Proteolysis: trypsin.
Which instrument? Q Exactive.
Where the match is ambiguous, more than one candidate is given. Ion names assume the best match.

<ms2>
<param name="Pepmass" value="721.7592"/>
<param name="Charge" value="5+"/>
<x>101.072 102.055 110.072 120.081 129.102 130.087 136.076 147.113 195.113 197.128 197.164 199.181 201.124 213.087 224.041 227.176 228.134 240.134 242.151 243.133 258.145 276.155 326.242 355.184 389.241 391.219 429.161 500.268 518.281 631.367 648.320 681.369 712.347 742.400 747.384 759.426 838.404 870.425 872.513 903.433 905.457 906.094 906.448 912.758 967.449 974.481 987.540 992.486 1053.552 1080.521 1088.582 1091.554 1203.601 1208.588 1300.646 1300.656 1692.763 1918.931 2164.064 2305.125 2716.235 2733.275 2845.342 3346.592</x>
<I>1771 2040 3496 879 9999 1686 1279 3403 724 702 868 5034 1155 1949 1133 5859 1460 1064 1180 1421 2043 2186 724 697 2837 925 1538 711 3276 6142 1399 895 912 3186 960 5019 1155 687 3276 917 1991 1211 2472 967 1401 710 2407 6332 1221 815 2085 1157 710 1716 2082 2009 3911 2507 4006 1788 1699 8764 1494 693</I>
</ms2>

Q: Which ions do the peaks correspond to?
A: 147.113 y1; 276.155 y2; 389.241 y3; 518.281 y4; 631.367 y5; 759.426 y6; 872.513 y7; 987.540 y8; 1088.582 y9; 1203.601 y10; 1300.656 y11; 355.184 b6 2+; 838.404 b7; 967.449 b8; 1080.521 b9; 1208.588 b10; 1692.763 b14; 903.433 b15 2+; 1918.931 b16; 2305.125 b19; 2733.275 b23; 129.102 y1-H2O; 130.087 y1-NH3; 258.145 y2-H2O; 500.268 y4-H2O; 742.400 y6-NH3; 3346.592 y28-NH3; 2716.235 b23-NH3; 199.181 int. LL-CO; 213.087 int. PD; 227.176 int. LL; 228.134 int. LN; 242.151 int. LQ; 243.133 int. EL; 429.161 int. PDTD; 101.072 imm(Q); 102.055 imm(E); 110.072 imm(H)

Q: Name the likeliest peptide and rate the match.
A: KLNESHEELQMTHDLLKEEPDTDLQLELEK
Assignment confidence: 0.99
Competing matches: none in contention

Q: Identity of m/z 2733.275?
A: m/z 2733.275 is assigned as b23, that is, the first 23 residues (KLNESHEELQMTHDLLKEEPDTD), charge 1+.

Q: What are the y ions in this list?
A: y1, y2, y3, y4, y5, y6, y7, y8, y9, y10 and y11.

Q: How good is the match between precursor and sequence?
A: The m/z calculates to 721.7596, so the error is -0.5 ppm.